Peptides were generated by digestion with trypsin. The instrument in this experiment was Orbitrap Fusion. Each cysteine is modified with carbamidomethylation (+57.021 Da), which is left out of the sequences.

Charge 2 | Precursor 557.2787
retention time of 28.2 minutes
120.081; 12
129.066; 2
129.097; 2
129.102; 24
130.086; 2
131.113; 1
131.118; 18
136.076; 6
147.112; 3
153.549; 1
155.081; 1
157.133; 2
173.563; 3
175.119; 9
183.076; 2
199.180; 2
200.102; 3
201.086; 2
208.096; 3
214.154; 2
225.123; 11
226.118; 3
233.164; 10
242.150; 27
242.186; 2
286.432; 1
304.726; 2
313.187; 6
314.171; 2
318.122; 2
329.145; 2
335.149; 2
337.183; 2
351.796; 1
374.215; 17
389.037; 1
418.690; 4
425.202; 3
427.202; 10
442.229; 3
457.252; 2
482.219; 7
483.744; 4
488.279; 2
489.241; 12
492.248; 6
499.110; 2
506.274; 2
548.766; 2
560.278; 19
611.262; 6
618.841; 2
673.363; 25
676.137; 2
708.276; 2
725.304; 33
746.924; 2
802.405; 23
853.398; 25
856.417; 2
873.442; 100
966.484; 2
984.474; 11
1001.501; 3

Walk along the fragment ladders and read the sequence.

For the precursor at m/z 557.2787 in charge state 2+, the neutral mass is 1112.543 Da.

The y ladder begins at 19.018 (water plus a proton) and is read from the C-terminus:
y1 175.119: +156.101 = R
y2 335.149: +160.030 = C(+57.02)
y3 482.219: +147.070 = F
y4 611.262: +129.043 = E
y5 725.304: +114.042 = N
y6 853.398: +128.094 = K
y7 966.484: +113.086 = L/I
Delta (MH+ - last y): 147.07 = F

The matching peptide is FLKNEFCR; 1112.544 Da is its calculated mass. The masses do not tell L from I, so that choice is not read from the ladders.

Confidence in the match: near certain
Fragment annotation: 725.304 -> y5 | 853.398 -> y6 | 120.081 -> imm. F | 233.164 -> a2 | 427.202 -> y6++ | 175.119 -> y1 | 482.219 -> y3 | 611.262 -> y4 | 418.690 -> y6-NH3++ | 483.744 -> y7++ | 708.276 -> y5-NH3 | 548.766 -> parent-NH3++ | 966.484 -> y7 | 318.122 -> y2-NH3 | 335.149 -> y2